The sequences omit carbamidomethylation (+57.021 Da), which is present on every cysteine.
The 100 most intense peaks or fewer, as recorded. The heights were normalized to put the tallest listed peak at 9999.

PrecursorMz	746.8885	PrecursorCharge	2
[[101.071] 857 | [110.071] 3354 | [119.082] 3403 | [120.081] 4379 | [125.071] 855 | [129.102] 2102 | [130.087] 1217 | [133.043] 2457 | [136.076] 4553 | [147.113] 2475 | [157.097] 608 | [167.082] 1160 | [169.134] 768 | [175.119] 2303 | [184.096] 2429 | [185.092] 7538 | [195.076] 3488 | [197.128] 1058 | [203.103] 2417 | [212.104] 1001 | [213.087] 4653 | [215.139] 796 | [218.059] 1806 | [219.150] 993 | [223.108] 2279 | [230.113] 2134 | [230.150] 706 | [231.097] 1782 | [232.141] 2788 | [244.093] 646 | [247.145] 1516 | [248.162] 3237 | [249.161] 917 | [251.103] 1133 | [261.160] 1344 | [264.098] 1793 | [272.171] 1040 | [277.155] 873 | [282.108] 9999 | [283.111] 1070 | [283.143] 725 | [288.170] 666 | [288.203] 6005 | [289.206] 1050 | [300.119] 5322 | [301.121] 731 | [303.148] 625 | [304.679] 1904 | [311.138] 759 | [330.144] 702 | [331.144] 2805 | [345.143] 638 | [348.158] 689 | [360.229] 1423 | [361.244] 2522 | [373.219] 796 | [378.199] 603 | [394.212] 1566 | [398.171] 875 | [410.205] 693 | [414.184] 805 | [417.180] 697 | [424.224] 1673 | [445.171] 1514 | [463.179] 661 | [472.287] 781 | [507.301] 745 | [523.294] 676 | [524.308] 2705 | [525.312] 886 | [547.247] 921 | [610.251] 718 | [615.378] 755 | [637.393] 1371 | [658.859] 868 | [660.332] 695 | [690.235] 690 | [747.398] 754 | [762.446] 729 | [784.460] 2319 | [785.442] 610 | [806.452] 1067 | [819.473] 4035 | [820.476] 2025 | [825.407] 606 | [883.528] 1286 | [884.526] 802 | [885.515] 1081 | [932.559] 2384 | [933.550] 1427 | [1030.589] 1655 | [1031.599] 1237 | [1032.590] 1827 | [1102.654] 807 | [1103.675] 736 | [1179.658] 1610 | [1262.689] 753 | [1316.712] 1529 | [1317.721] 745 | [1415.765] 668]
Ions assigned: 147.113: y1+, 248.162: y2+, 361.244: y3+, 524.308: y4+, 637.393: y5+, 784.460: y6+, 883.528: y7+, 1030.589: y8+, 213.087: b2+, 300.119: b3+, 463.179: b4+, 610.251: b5+, 129.102: y1-H2O+, 130.087: y1-NH3+, 230.150: y2-H2O+, 1262.689: y10-H2O+, 195.076: b2-H2O+, 282.108: b3-H2O+, 445.171: b4-H2O+, 185.092: a2+, 330.144: PSY-H2O internal, 348.158: PSY internal, 360.229: VFL internal, 378.199: YLT internal, 394.212: FVF internal, 398.171: SYF internal, 410.205: YFV internal, 424.224: FLY internal, 523.294: VFLY internal, 120.081: imm(F), 136.076: imm(Y), 283.111: b3-H2O+ isotope, 301.121: b3+ isotope, 525.312: y4+ isotope, 884.526: y7+ isotope, 1031.599: y8+ isotope
Peptide call: DPSYFVFLYLTK
Reliability: 0.99
Modifications: none | Monoisotopic mass: 1491.7650 Da | Error: -1.7 ppm | Backbone bonds with an ion: 10 of 11 | Species: Mus musculus | Observed mass: 1491.762 Da

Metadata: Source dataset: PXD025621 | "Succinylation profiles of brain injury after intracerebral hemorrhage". Biological source: Mus musculus. Conditions of this sample: strain: C57BL/6; material: brain tissue; treatment: sham (saline injection); time: 3 days after surgery; extract: succinyllysine-enriched peptides. The protease here was trypsin. Recorded with HCD fragmentation (instrument: Q Exactive HF).